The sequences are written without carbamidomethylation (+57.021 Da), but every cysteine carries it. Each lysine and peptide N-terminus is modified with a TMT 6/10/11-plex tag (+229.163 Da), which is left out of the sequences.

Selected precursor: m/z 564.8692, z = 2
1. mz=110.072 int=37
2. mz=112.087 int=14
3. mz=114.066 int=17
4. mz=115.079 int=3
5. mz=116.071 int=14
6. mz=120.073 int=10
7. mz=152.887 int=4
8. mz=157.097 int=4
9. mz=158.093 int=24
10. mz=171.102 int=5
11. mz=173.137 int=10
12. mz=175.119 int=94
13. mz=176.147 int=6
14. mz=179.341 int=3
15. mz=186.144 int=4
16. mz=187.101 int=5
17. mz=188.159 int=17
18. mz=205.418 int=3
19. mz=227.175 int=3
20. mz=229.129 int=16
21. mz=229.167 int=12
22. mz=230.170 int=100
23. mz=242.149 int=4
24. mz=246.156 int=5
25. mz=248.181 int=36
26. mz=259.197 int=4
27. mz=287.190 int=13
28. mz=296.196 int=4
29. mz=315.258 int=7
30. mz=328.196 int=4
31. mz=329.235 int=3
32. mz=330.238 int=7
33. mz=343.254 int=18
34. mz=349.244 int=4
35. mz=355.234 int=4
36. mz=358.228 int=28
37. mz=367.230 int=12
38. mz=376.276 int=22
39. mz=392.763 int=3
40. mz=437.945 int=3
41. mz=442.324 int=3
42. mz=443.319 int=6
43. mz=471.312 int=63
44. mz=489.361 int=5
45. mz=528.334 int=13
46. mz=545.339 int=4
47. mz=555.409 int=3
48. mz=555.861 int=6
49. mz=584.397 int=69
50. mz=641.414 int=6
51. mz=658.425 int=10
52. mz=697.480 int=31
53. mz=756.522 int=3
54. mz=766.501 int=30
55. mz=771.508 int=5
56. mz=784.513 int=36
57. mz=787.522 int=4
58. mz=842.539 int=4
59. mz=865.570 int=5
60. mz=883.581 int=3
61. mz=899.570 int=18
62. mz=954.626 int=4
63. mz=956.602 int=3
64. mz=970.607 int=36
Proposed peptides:
- GAILLSVAR: 0.99
Molecular formula: C48[13C]4H94N13[15N]O13 | Theoretical neutral mass: 1127.7229 Da | Mass error: +0.8 ppm | Cleavages seen: 8 of 8 | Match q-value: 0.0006 | Organism: Homo sapiens
Fragment matches:
1. mz=110.072 int=37 (none)
2. mz=112.087 int=14 (R-NH3 immonium)
3. mz=114.066 int=17 (none)
4. mz=115.079 int=3 (none)
5. mz=116.071 int=14 (none)
6. mz=120.073 int=10 (none)
7. mz=152.887 int=4 (none)
8. mz=157.097 int=4 (none)
9. mz=158.093 int=24 (y1-NH3)
10. mz=171.102 int=5 (none)
11. mz=173.137 int=10 (none)
12. mz=175.119 int=94 (y1)
13. mz=176.147 int=6 (none)
14. mz=179.341 int=3 (none)
15. mz=186.144 int=4 (none)
16. mz=187.101 int=5 (none)
17. mz=188.159 int=17 (none)
18. mz=205.418 int=3 (none)
19. mz=227.175 int=3 (int. IL)
20. mz=229.129 int=16 (y2-NH3)
21. mz=229.167 int=12 (none)
22. mz=230.170 int=100 (intact tag)
23. mz=242.149 int=4 (none)
24. mz=246.156 int=5 (y2)
25. mz=248.181 int=36 (none)
26. mz=259.197 int=4 (a1)
27. mz=287.190 int=13 (b1)
28. mz=296.196 int=4 (none)
29. mz=315.258 int=7 (none)
30. mz=328.196 int=4 (y3-NH3)
31. mz=329.235 int=3 (none)
32. mz=330.238 int=7 (a2)
33. mz=343.254 int=18 (none)
34. mz=349.244 int=4 (none)
35. mz=355.234 int=4 (none)
36. mz=358.228 int=28 (b2)
37. mz=367.230 int=12 (none)
38. mz=376.276 int=22 (none)
39. mz=392.763 int=3 (none)
40. mz=437.945 int=3 (none)
41. mz=442.324 int=3 (none)
42. mz=443.319 int=6 (a3)
43. mz=471.312 int=63 (b3)
44. mz=489.361 int=5 (none)
45. mz=528.334 int=13 (none)
46. mz=545.339 int=4 (y5)
47. mz=555.409 int=3 (none)
48. mz=555.861 int=6 (precursor-H2O(2+))
49. mz=584.397 int=69 (b4)
50. mz=641.414 int=6 (none)
51. mz=658.425 int=10 (y6)
52. mz=697.480 int=31 (b5)
53. mz=756.522 int=3 (a6)
54. mz=766.501 int=30 (b6-H2O)
55. mz=771.508 int=5 (y7)
56. mz=784.513 int=36 (b6)
57. mz=787.522 int=4 (none)
58. mz=842.539 int=4 (y8)
59. mz=865.570 int=5 (b7-H2O)
60. mz=883.581 int=3 (b7)
61. mz=899.570 int=18 (none)
62. mz=954.626 int=4 (b8)
63. mz=956.602 int=3 (none)
64. mz=970.607 int=36 (none)

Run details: The sample under study is from Homo sapiens. Experimental condition: material: secretome (cell culture supernatant). The proteins were cleaved with trypsin. Run on Q Exactive.